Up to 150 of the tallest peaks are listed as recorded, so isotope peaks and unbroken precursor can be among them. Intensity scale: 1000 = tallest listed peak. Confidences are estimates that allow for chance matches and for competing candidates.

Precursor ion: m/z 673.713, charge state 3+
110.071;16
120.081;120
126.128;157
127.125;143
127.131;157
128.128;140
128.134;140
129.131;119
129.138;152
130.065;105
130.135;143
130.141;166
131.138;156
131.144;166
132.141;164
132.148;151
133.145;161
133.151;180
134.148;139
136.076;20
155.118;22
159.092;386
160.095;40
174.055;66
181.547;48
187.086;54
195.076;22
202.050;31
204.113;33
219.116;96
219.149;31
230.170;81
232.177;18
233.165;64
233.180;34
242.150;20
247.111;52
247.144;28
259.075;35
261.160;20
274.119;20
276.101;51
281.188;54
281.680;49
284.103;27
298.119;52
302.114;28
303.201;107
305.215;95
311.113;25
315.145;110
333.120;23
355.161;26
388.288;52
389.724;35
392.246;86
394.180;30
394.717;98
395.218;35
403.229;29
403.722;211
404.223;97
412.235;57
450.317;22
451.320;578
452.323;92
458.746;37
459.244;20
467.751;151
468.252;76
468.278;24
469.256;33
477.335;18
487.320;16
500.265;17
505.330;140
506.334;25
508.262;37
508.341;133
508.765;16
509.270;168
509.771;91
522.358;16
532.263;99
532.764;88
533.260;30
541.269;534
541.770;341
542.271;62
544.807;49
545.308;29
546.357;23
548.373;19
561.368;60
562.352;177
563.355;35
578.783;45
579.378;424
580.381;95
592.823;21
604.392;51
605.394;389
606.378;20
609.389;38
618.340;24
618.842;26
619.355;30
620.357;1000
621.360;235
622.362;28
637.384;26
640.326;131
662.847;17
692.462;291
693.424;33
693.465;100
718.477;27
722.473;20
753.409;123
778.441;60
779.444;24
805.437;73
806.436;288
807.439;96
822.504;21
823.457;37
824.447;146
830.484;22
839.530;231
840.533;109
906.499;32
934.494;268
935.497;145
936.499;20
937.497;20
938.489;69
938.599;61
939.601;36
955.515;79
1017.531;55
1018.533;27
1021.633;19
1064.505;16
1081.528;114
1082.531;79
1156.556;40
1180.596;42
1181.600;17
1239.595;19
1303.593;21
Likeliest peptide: [TMTpro]-SLDWQM[Oxidation]VFLQK[TMTpro]
Match probability: 99%
Close rivals: none in contention
Modifications: a TMTpro tag on the N-terminus, oxidation on M6 and a TMTpro tag on K11 | Molecular formula: C81[13C]14H149N17[15N]4O24S | Monoisotopic mass: 2018.1156 Da | Matched intensity: 64% | Cleavages seen: 10 of 10 | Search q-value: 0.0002 | Protein: Beta-adrenergic receptor kinase 1 (Grk2, Q99MK8) | Residues: 455-465 | Organism: Mus musculus
Peak labels:
imm F	120.081
tag reporter	126.128
tag reporter	127.125
tag reporter	127.131
tag reporter	128.128
tag reporter	128.134
tag reporter	129.131
tag reporter	129.138
tag reporter	130.135
tag reporter	130.141
tag reporter	131.138
tag reporter	131.144
tag reporter	132.141
tag reporter	132.148
tag reporter	133.145
tag reporter	133.151
tag reporter	134.148
imm W	159.092
imm W isotope	160.095
internal-M[Oxidation]V-CO	219.116
internal-VF-CO	219.149
internal-FL-CO	233.165
internal-LQ	242.150
internal-M[Oxidation]V	247.111
internal-VF	247.144
internal-FL	261.160
internal-DW-CO	274.119
internal-QM[Oxidation]	276.101
y2-NH3++	281.680
internal-DW	302.114
intact tag	305.215
internal-WQ	315.145
b1	392.246
internal-M[Oxidation]VF	394.180
y1	451.320
y1 isotope	452.323
a2	477.335
b2-H2O	487.320
b2	505.330
b2 isotope	506.334
y2-H2O	561.368
y2-NH3	562.352
y2-NH3 isotope	563.355
y2	579.378
y2 isotope	580.381
b3	620.357
b3 isotope	621.360
b3 2nd isotope	622.362
y3	692.462
y3 isotope	693.465
a4	778.441
a4 isotope	779.444
y10-H2O++	805.437
b4	806.436
b4 isotope	807.439
y4-NH3	822.504
y4	839.530
y4 isotope	840.533
a5	906.499
b5	934.494
b5 isotope	935.497
b5 2nd isotope	936.499
b5 3rd isotope	937.497
y5	938.599
y5 isotope	939.601
b6-CH4SO	1017.531
b6-CH4SO isotope	1018.533
y6-CH4SO	1021.633
b6-NH3	1064.505
b6	1081.528
b6 isotope	1082.531
b7	1180.596
b7 isotope	1181.600

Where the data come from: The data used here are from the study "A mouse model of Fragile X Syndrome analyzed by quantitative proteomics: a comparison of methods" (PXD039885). The biological material was derived from Mus musculus. Cryopulverized cerebellum lysed by sonication, DTT/CAA, SP3 cleanup and on-bead Trypsin/LysC digestion; TMTpro labeling and high pH reverse phase fractionation; EASY-nLC 1200, 50 cm EASY-Spray column, Orbitrap Eclipse with MS2, SPS-MS3 or RTS-MS3 acquisition. Sample conditions: material: cerebellum; tmt mix: wild type and Fmr1 knockout. enzyme=trypsin. Instrument used: Orbitrap Eclipse. Fragmentation used: HCD.